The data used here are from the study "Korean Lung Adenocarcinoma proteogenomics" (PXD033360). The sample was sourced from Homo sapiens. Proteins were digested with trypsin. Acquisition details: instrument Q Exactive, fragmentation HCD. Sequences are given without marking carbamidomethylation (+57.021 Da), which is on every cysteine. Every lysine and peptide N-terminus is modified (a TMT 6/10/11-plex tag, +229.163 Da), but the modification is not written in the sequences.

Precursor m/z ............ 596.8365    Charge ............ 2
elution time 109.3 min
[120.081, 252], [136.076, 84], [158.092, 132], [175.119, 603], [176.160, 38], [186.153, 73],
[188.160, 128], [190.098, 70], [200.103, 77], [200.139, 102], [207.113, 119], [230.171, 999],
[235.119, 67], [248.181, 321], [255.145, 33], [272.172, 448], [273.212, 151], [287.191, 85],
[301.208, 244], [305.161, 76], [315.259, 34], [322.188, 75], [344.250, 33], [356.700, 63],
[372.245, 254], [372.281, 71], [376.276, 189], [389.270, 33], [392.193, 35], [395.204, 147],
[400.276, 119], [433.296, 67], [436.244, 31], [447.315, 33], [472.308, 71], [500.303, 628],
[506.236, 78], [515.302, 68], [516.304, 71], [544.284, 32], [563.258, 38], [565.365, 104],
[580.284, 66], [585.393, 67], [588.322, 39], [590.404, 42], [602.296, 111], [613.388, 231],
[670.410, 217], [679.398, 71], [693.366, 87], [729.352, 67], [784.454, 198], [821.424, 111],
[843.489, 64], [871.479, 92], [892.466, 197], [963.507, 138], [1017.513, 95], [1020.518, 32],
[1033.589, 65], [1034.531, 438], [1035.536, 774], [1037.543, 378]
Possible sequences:
1. AAQIGNSFR - 99%
Modified residues: only the fixed ones
Formula: C49[13C]4H86N15[15N]O15
Precursor error: +1.8 ppm
Explained intensity: 51%
Bond coverage: 8 of 8
Species: Homo sapiens
Specificity: one end was not made by the enzyme
Order not shown by the fragments: none
Ions assigned: [(120.081, "Imm-F"), (158.092, "y1-NH3"), (175.119, "y1"), (230.171, "tag ion"), (273.212, "a1"), (301.208, "b1"), (305.161, "y2-NH3"), (322.188, "y2"), (344.250, "a2"), (372.245, "b2"), (392.193, "y3-NH3"), (472.308, "a3"), (500.303, "b3"), (506.236, "y4-NH3"), (563.258, "y5-NH3"), (580.284, "y5"), (585.393, "a4"), (588.322, "precursor-NH3++"), (613.388, "b4"), (670.410, "b5"), (693.366, "y6"), (784.454, "b6"), (821.424, "y7"), (843.489, "a7"), (871.479, "b7"), (892.466, "y8")]